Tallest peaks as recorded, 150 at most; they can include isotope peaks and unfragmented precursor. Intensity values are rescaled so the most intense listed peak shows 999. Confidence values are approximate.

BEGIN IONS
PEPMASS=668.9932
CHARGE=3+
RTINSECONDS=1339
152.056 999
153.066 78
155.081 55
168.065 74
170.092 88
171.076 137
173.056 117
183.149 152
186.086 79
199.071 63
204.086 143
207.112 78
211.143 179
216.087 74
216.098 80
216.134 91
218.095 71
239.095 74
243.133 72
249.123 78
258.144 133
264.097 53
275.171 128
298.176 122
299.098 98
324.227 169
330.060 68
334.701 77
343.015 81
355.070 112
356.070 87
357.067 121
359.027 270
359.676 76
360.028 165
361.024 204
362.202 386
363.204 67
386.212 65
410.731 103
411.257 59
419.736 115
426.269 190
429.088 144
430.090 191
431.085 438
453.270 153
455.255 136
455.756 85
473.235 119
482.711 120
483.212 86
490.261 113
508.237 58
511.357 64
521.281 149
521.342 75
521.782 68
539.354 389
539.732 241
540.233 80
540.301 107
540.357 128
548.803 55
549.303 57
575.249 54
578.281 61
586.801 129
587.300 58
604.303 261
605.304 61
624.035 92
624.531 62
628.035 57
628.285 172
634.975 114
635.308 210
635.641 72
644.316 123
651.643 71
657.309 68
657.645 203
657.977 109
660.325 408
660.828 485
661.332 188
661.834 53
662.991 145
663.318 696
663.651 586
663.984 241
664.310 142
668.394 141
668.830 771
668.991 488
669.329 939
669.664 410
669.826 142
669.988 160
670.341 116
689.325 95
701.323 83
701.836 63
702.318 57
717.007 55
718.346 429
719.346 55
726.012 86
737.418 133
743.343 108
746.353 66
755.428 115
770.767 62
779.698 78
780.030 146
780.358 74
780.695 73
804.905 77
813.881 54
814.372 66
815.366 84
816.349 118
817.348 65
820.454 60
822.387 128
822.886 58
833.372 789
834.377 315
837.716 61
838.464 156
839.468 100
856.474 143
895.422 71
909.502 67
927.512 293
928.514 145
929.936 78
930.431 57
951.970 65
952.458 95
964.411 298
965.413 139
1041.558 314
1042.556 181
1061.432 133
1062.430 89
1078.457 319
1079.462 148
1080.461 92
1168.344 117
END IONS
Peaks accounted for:
m/z 275.17: y2
m/z 362.20: y3
m/z 490.26: y4
m/z 604.30: y5
m/z 718.35: y6
m/z 359.68: y6++
m/z 833.37: y7
m/z 964.41: y8
m/z 482.71: y8++
m/z 1078.46: y9
m/z 539.73: y9++
m/z 575.25: y10++
m/z 895.42: y16++
m/z 216.13: b2
m/z 426.27: b4
m/z 539.35: b5
m/z 334.70: b6++
m/z 755.43: b7
m/z 856.47: b8
m/z 927.51: b9
m/z 1041.56: b10
m/z 521.28: b10++
m/z 586.80: b11++
m/z 644.32: b12++
m/z 822.39: b15++
m/z 929.94: b17++
m/z 258.14: y2-NH3
m/z 473.24: y4-NH3
m/z 701.32: y6-NH3
m/z 815.37: y7-H2O
m/z 816.35: y7-NH3
m/z 1061.43: y9-NH3
m/z 521.34: b5-H2O
m/z 737.42: b7-H2O
m/z 838.46: b8-H2O
m/z 419.74: b8-H2O++
m/z 909.50: b9-H2O
m/z 455.26: b9-H2O++
m/z 635.31: b12-H2O++
m/z 511.36: a5
m/z 662.99: precursor-H2O+++
m/z 663.32: precursor-NH3+++
m/z 668.99: precursor+++
m/z 183.15: int PL-CO
m/z 186.09: int AN
m/z 211.14: int PL
m/z 216.10: int QS
m/z 243.13: int IE
m/z 298.18: int SPL
m/z 324.23: int PLI
m/z 411.26: int SPLI
m/z 453.27: int PLIE
m/z 540.30: int PLIES
m/z 363.20: y3 isotope
m/z 455.76: b9-H2O++ isotope
m/z 483.21: y8++ isotope
m/z 521.78: b10++ isotope
m/z 540.23: y9++ isotope
m/z 587.30: b11++ isotope
m/z 605.30: y5 isotope
m/z 663.65: precursor-NH3+++ isotope
m/z 663.98: precursor-NH3+++ 2nd isotope
m/z 669.33: precursor+++ isotope
m/z 669.66: precursor+++ 2nd isotope
m/z 719.35: y6 isotope
m/z 817.35: y7-NH3 isotope
m/z 822.89: b15++ isotope
m/z 834.38: y7 isotope
m/z 839.47: b8-H2O isotope
m/z 928.51: b9 isotope
m/z 930.43: b17++ isotope
m/z 965.41: y8 isotope
m/z 1042.56: b10 isotope
m/z 1062.43: y9-NH3 isotope
m/z 1079.46: y9 isotope
m/z 1080.46: y9 2nd isotope
Match: KSPLIESTANMDNNQSQK (confidence 0.99)
Mods: none | Formula: C81H137N25O32S | Monoisotopic mass: 2003.9582 Da | Precursor mass error: -0.2 ppm | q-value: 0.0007 | Precursor neutral mass: 2003.958 Da | Order not fixed by the main ion series: K1-S2, P3-L4

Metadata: The peptides come from proteins digested with trypsin. Precursors were fragmented using HCD.